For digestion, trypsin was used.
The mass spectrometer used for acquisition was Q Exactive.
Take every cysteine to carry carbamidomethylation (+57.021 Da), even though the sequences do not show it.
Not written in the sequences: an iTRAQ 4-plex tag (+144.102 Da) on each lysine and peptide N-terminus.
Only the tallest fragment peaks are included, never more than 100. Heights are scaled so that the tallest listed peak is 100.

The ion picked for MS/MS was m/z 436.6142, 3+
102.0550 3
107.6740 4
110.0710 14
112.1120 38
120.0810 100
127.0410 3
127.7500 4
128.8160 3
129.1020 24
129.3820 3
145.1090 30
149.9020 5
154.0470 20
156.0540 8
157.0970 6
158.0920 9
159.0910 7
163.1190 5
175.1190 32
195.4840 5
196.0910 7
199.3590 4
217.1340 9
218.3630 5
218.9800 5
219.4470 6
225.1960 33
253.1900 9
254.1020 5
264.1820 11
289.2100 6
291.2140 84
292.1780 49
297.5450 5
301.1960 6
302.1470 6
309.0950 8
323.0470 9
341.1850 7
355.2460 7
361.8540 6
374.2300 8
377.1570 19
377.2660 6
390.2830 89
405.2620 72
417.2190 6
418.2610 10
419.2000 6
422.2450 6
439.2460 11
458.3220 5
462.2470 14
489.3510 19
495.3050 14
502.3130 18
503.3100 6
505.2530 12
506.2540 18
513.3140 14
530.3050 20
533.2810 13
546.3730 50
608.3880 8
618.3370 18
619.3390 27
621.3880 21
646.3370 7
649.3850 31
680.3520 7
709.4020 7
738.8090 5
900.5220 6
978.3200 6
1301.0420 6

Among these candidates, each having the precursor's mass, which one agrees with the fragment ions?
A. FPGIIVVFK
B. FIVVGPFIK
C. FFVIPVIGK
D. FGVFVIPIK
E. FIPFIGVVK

Option: E; peptide: FIPFIGVVK. The number of matched b and y ions is 2 for A, 3 for B, 3 for C, 2 for D and 8 for E.

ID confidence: secure
Fragment ions: imm. F = 120.0810, y2 = 390.2830, y1 = 291.2140, b2 = 405.2620, y4 = 546.3730, b1 = 292.1780, b4 = 649.3850, whole tag = 145.1090, GV-CO internal = 129.1020, a4 = 621.3880, y3 = 489.3510, b3 = 502.3130, a1 = 264.1820, a2 = 377.2660, GV internal = 157.0970